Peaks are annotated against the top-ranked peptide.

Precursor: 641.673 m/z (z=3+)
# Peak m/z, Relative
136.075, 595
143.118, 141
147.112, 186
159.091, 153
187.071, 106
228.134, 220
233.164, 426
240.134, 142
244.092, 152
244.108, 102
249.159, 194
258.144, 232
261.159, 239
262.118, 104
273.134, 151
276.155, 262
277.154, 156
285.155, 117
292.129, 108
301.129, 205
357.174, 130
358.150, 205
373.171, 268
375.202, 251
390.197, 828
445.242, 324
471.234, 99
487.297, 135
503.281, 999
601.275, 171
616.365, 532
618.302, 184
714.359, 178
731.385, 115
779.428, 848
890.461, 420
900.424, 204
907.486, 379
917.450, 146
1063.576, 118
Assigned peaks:
m/z 147.11: y1
m/z 276.16: y2
m/z 390.20: y3
m/z 503.28: y4
m/z 616.37: y5
m/z 779.43: y6
m/z 907.49: y7
m/z 1063.58: y9
m/z 261.16: b2
m/z 375.20: b3
m/z 618.30: b5
m/z 731.39: b6
m/z 917.45: b8
m/z 258.14: y2-H2O
m/z 373.17: y3-NH3
m/z 890.46: y7-NH3
m/z 445.24: y7-H2O++
m/z 601.28: b5-NH3
m/z 714.36: b6-NH3
m/z 900.42: b8-NH3
m/z 233.16: a2
m/z 187.07: internal-EG
m/z 228.13: internal-VQ
m/z 244.09: internal-NE
m/z 244.11: internal-WG
m/z 249.16: internal-YI-CO
m/z 262.12: internal-FN
m/z 273.13: internal-NW-CO
m/z 277.15: internal-YI
m/z 285.16: internal-GVQ
m/z 292.13: internal-QY
m/z 301.13: internal-NW
m/z 357.17: internal-INE
m/z 358.15: internal-NWG
m/z 471.23: internal-NWGI
m/z 136.08: imm(Y)
m/z 159.09: imm(W)
Proposed sequence: LFNWGIEGVQYIINEK (99%)
Elemental formula: C91H135N21O25
Share of listed intensity explained: 96%
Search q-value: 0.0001
Source protein: Extracellular solute-binding protein, family 1 (Cst_c02430, L7VKI9)
Location: 400-415
Taxon: Thermoclostridium stercorarium
Precursor neutral mass: 1921.997 Da

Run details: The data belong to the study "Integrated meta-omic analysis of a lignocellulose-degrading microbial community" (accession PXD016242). The sample: organism: SEM1b microbial consortium (Ruminiclostridium thermocellum, Coprothermobacter proteolyticus, Methanothermobacter thermautotrophicus and others); material: cells from culture; medium: spruce cellulose medium; time: 18 h. The proteins were cleaved with trypsin. Run on Q Exactive, fragmented with HCD.